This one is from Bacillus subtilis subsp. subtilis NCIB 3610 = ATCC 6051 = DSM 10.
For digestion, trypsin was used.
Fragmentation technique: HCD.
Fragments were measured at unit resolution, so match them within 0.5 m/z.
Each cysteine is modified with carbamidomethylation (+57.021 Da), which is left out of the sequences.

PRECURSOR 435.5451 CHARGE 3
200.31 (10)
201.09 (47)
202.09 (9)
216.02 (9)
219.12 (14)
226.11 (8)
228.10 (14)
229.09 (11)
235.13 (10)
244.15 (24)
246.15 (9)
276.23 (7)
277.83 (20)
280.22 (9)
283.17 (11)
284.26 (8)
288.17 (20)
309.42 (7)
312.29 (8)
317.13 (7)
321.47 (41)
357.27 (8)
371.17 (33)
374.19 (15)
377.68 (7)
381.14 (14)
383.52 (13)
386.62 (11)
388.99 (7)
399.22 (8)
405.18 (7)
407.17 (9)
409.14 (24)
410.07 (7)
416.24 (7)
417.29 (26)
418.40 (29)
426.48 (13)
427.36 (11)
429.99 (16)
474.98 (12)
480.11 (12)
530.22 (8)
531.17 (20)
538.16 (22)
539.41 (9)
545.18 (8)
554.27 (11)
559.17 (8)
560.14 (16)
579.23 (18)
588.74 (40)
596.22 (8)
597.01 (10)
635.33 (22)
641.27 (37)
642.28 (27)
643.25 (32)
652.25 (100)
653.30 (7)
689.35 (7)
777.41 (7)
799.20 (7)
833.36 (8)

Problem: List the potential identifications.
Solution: LNEDGSEWAKR, probability 0.98

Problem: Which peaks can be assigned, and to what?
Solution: 228.10 b2, 357.27 b3 or y3-NH3, 374.19 y3, 388.99 y6^2+, 417.29 y7^2+, 474.98 y8^2+, 560.14 y4, 596.22 y10^2+, 689.35 y5, 833.36 y7